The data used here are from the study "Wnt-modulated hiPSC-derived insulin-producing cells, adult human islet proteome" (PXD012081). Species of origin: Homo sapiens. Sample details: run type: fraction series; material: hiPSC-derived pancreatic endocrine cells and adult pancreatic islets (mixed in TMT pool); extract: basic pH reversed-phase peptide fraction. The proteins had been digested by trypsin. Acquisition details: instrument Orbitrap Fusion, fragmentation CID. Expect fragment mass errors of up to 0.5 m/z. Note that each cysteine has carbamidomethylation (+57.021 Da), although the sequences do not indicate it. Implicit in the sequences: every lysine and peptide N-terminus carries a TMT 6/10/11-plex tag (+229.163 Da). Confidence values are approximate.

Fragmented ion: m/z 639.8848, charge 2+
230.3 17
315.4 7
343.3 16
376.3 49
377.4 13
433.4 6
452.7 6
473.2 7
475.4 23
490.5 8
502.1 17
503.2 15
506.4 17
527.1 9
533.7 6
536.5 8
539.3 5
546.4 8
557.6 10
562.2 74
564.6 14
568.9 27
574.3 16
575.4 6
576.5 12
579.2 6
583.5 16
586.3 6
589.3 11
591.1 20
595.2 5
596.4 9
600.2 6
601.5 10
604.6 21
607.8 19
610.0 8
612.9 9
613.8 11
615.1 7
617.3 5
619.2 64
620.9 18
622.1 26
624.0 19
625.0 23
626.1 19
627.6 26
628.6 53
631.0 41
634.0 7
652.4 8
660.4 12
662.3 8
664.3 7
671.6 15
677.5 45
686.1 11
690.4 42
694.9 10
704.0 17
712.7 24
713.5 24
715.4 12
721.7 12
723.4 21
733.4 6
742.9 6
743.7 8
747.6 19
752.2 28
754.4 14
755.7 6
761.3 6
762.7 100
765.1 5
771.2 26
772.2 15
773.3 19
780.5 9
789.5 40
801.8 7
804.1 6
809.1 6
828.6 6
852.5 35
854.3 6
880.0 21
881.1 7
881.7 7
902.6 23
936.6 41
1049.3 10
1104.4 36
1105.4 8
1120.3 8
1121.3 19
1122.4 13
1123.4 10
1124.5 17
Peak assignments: y(5) (589.3) | y(6) +A (660.4) | y(7) +L (773.3) | y(8) +Y (936.6) | b(1) +L (343.3) | b(2) +Y (506.4) | b(3) +L (619.2) | b(4) +A (690.4) | b(5) +V (789.5) | b(6) +L (902.6) | y(4)-NH3 (473.2) | b(3)-H2O (601.5) | a(1) (315.4) | prec-H2O++ (631.0)
ID: LYLAVLSDR (prob. 99%)
Calculated monoisotopic mass: 1277.7546 Da
Bonds covered: 6 of 8
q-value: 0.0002
Residues whose order the peaks leave open: S7-R9